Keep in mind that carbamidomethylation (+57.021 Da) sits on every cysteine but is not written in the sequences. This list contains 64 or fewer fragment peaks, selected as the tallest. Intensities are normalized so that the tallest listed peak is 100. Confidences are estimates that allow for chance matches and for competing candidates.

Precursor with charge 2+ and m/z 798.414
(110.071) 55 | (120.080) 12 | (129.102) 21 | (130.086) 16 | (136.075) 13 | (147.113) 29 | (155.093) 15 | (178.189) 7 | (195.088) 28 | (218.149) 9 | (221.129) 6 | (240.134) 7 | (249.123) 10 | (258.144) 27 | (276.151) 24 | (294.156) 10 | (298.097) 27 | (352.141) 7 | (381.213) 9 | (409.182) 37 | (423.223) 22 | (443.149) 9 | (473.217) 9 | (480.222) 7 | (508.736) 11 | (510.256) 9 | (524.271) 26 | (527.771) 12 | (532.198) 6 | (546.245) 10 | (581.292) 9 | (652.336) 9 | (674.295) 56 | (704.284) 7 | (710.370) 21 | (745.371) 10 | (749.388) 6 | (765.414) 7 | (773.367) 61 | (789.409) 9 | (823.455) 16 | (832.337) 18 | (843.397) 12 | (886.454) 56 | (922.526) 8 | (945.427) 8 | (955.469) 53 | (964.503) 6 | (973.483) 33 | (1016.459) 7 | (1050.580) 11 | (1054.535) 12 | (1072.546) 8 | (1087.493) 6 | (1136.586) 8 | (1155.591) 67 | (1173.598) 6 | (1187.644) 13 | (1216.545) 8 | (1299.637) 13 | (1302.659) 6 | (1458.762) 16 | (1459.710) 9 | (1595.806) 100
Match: HGVDHQVISVTFEK
Certainty: 0.99
Mods: none | Calculated mass: 1594.8104 Da | Intensity explained: 77% | Bonds covered: 13 of 13 | Precursor neutral mass: 1594.813 Da
Fragment assignments: 110.071 (Imm-H) | 120.080 (Imm-F) | 129.102 (y1-H2O) | 130.086 (y1-NH3) | 147.113 (y1) | 195.088 (b2) | 221.129 (int TF-CO) | 249.123 (int TF) | 258.144 (y2-H2O) | 276.151 (y2) | 294.156 (b3) | 409.182 (b4) | 423.223 (y3) | 480.222 (int VDHQ) | 524.271 (y4) | 527.771 (b10-H2O 2+) | 546.245 (b5) | 674.295 (b6) | 710.370 (y6) | 745.371 (a7) | 773.367 (b7) | 789.409 (parent-H2O 2+) | 823.455 (y7) | 886.454 (b8) | 922.526 (y8) | 955.469 (b9-H2O) | 973.483 (b9) | 1050.580 (y9) | 1054.535 (b10-H2O) | 1072.546 (b10) | 1155.591 (b11-H2O) | 1173.598 (b11) | 1187.644 (y10) | 1302.659 (y11) | 1458.762 (y13) | 1595.806 (parent)

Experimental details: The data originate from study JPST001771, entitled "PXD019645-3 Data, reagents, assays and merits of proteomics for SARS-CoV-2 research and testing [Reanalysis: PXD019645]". Digestion: trypsin. MS/MS acquired on Orbitrap Fusion Lumos.